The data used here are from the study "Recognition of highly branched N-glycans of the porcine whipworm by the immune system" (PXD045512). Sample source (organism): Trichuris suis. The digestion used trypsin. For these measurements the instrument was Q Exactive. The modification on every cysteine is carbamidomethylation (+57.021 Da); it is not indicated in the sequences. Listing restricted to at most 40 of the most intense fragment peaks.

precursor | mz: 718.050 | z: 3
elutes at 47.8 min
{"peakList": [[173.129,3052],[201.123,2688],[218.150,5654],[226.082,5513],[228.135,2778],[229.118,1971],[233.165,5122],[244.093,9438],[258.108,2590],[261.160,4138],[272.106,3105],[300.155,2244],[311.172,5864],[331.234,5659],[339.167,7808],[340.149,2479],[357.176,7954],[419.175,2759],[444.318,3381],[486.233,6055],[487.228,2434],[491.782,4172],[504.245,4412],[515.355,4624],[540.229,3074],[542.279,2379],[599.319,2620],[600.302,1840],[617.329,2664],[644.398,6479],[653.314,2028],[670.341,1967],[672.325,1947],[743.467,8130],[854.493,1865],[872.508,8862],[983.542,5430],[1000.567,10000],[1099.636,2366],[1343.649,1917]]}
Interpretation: ENIFIFGMTVQEVEALLAK 99%
Elemental formula: C99H158N22O29S
Intensity explained: 82%
Cleavages seen: 13 of 18
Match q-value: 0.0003
Observed mass: 2151.128 Da
Residues whose order the peaks leave open: E1-N2, F6-T9, A18-K19
Peak identities: y2-NH3 = 201.123 | y2 = 218.150 | b2-H2O = 226.082 | NI internal = 228.135 | EV internal = 229.118 | IF-CO internal = 233.165 | b2 = 244.093 | QE internal = 258.108 | IF internal = 261.160 | VEA internal = 300.155 | y3 = 331.234 | b3-H2O = 339.167 | b3-NH3 = 340.149 | b3 = 357.176 | y4 = 444.318 | b4-H2O = 486.233 | y9-H2O^2 = 491.782 | b4 = 504.245 | y5 = 515.355 | b5-H2O = 599.319 | b5-NH3 = 600.302 | b5 = 617.329 | y6 = 644.398 | y7 = 743.467 | y8-H2O = 854.493 | y8 = 872.508 | y9-NH3 = 983.542 | y9 = 1000.567 | y10 = 1099.636